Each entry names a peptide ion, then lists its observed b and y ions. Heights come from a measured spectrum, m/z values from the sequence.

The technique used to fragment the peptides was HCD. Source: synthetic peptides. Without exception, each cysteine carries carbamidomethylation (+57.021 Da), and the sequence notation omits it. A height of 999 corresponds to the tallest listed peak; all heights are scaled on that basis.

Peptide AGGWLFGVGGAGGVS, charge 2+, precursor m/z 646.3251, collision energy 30
106.050 685 y1
129.066 68 b2
186.087 117 b3
205.118 319 y2
319.161 137 y4
372.167 516 b4
447.220 115 y6
485.251 614 b5
504.241 999 y7
603.310 256 y8
632.319 503 b6
660.331 470 y9
689.341 269 b7
788.409 484 b8
807.400 324 y10
902.452 372 b10
973.489 149 b11
1087.532 829 b13

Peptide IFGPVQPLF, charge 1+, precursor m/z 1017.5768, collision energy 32
166.086 84 y1
261.160 151 b2
279.170 703 y2
318.181 338 b3
376.223 999 y3
415.234 100 b4
504.282 242 y4
514.302 420 b5
642.361 467 b6
700.403 120 y6
739.414 147 b7
757.424 134 y7
852.498 51 b8
904.493 23 y8

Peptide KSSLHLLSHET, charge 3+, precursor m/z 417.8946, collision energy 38
120.066 999 y1
216.134 99 b2
277.158 300 b5^2+
303.166 101 b3
333.700 118 b6^2+
350.187 27 y6^2+
386.167 788 y3
390.242 41 b7^2+
416.250 491 b4
418.717 270 y7^2+
433.758 38 b8^2+
473.199 538 y4
475.259 30 y8^2+
518.775 31 y9^2+
553.309 527 b5
562.291 93 y10^2+
586.283 323 y5
666.393 105 b6
699.367 219 y6
779.477 49 b7
836.426 91 y7
866.509 73 b8

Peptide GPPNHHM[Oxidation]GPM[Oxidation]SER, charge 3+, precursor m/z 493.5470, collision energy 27
155.081 194 b2
175.119 28 y1
394.169 37 b7^2+
557.232 78 y9^2+
614.253 40 y10^2+
662.780 999 y11^2+
692.303 50 y6

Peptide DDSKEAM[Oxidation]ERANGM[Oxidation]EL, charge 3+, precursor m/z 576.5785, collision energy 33
132.102 758 y1
231.061 208 b2
261.145 68 y2
318.093 46 b3
408.180 22 y3
446.188 43 b4
468.216 14 y8^2+
539.727 31 b9^2+
575.231 164 b5
632.267 179 b11^2+
646.268 75 b6
660.778 999 b12^2+
705.821 32 y12^2+
734.296 503 b13^2+
798.817 340 b14^2+

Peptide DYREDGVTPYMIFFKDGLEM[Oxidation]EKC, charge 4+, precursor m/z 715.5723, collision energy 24
179.048 562 y1
418.183 55 b7^2+
468.707 438 b8^2+
517.233 57 b9^2+
598.765 101 b10^2+
636.784 162 y10^2+
641.961 999 y15^3+
664.285 65 b11^2+
675.644 322 y16^3+
679.268 63 b5
710.318 458 y11^2+
720.827 100 b12^2+
736.290 136 b6
766.860 376 y12^2+
832.380 330 y13^2+
835.358 515 b7
913.912 157 y14^2+
915.418 67 y22^3+
936.406 655 b8
962.438 970 y15^2+
1012.962 148 y16^2+
1196.522 78 b10
1327.562 60 b11

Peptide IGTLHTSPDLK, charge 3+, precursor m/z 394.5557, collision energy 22
147.113 54 y1
171.113 44 b2
236.642 2 y4^2+
260.197 326 y2
261.655 13 b5^2+
272.160 5 b3
280.158 1 y5^2+
312.179 4 b6^2+
330.682 3 y6^2+
355.695 3 b7^2+
375.224 3 y3
399.211 89 y7^2+
404.222 2 b8^2+
455.753 39 y8^2+
461.735 41 b9^2+
472.277 31 y4
506.277 93 y9^2+
518.277 1 b10^2+
522.303 5 b5
534.788 999 y10^2+
559.309 33 y5
623.351 2 b6
660.356 70 y6
710.383 13 b7
797.415 29 y7
910.499 3 y8
922.463 24 b9

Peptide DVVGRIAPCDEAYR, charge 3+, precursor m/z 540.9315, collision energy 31
175.119 47 y1
215.103 170 b2
409.219 37 y3
455.690 113 y7^2+
527.294 22 b5
538.262 69 y4
640.378 25 b6
653.289 83 y5
654.312 344 y11^2+
703.846 999 y12^2+
711.415 90 b7
813.320 59 y6
910.372 110 y7
981.409 14 y8
1094.494 13 y9

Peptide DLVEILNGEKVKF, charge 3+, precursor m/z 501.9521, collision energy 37
166.086 158 y1
197.128 82 y3^2+
229.118 999 b2
294.181 181 y2
328.187 37 b3
354.208 12 y6^2+
393.250 46 y3
411.229 56 y7^2+
457.229 12 b4
467.771 66 y8^2+
521.345 61 y4
524.313 34 y9^2+
588.835 26 y10^2+
638.369 14 y11^2+
650.387 24 y5
707.409 118 y6
821.452 225 y7
934.536 194 y8
1047.620 54 y9
1176.662 9 y10

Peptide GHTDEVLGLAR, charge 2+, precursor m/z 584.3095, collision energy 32
175.119 147 y1
195.088 999 b2
246.156 30 y2
296.135 151 b3
359.240 14 y3
411.162 45 b4
416.262 126 y4
529.346 164 y5
540.205 51 b5
555.799 85 y10^2+
628.414 146 y6
639.273 42 b6
752.357 17 b7
757.457 232 y7
809.379 19 b8
872.484 418 y8
973.531 858 y9
993.500 8 b10

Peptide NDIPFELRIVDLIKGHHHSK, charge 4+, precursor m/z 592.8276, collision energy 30
147.113 52 y1
230.077 302 b2
234.145 42 y2
343.161 151 b3
371.204 30 y3
415.723 41 y7^2+
508.263 32 y4
528.807 84 y9^2+
643.699 53 y16^3+
676.050 999 y17^3+
702.343 82 y6
713.744 96 y18^3+
752.087 28 y19^3+
830.438 46 y7
965.044 27 y16^2+
1013.571 11 y17^2+

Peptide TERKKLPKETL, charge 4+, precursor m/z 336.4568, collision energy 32
132.102 616 y1
231.098 260 b2
322.198 581 b5^2+
370.893 279 b9^3+
378.740 999 b6^2+
387.199 221 b3
404.575 196 b10^3+
427.266 290 b7^2+
491.314 732 b8^2+
515.294 311 b4
555.835 555 b9^2+
587.340 176 y5
643.389 603 b5
756.473 511 b6

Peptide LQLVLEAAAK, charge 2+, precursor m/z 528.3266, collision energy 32
147.113 26 y1
218.150 55 y2
242.150 875 b2
289.187 81 y3
301.679 8 y6^2+
351.213 18 y7^2+
355.234 194 b3
360.224 144 y4
407.755 3 y8^2+
454.302 19 b4
471.785 9 y9^2+
489.267 147 y5
602.351 379 y6
701.419 425 y7
767.466 2 b7
814.503 999 y8
942.562 47 y9

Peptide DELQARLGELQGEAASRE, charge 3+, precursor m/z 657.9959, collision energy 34
148.060 220 y1
231.619 9 y4^2+
245.077 917 b2
304.162 41 y2
357.182 17 b6^2+
358.161 149 b3
391.194 191 y3
424.199 21 y8^2+
462.231 322 y4
480.741 9 y9^2+
486.219 28 b4
506.757 65 b9^2+
533.268 537 y5
557.257 16 b5
563.299 25 b10^2+
630.315 52 y12^2+
655.839 22 b12^2+
662.310 174 y6
708.365 110 y13^2+
713.358 106 b6
719.332 999 y7
743.884 353 y14^2+
791.397 38 b15^2+
807.913 419 y15^2+
826.442 44 b7
847.390 208 y8
864.455 266 y16^2+
883.463 54 b8
912.964 21 b17^2+
960.474 49 y9
1012.506 328 b9
1125.590 131 b10
1146.539 19 y11
1253.648 15 b11